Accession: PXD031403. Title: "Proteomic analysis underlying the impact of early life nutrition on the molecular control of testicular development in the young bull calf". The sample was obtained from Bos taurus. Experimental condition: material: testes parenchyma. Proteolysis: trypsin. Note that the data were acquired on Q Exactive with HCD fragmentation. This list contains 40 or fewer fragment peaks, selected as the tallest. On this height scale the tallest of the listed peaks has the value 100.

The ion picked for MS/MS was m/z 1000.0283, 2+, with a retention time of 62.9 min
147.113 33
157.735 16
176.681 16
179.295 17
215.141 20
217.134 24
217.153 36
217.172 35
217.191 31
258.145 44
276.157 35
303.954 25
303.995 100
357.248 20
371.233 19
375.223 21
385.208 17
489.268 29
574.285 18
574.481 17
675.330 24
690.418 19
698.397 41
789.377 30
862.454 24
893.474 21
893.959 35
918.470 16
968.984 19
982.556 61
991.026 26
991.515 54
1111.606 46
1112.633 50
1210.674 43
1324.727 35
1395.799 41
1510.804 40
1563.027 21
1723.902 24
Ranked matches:
* SGLLAGDRLVEVNGENVEK, almost certain, 99%
Modifications: none
Matched intensity: 49%
Cleavages seen: 10 of 18
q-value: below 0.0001
Protein: Na(+)/H(+) exchange regulatory cofactor NHE-RF1 (NHERF1, Q3SZK8)
Position in protein: 51-69
Species: Bos taurus
Neutral mass: 1998.042 Da
Stretches of unproven order: S1-L3, A5-V10, G14-E15
Matched peaks:
147.11 → y1
276.16 → y2
375.22 → y3
489.27 → y4
675.33 → y6
789.38 → y7
258.15 → b3
371.23 → b4
982.56 → b10
1111.61 → b11
1210.67 → b12
1324.73 → b13
1510.80 → b15
1723.90 → b17
862.45 → b17++
918.47 → b18-NH3++
991.03 → precursor-H2O++
991.52 → precursor-NH3++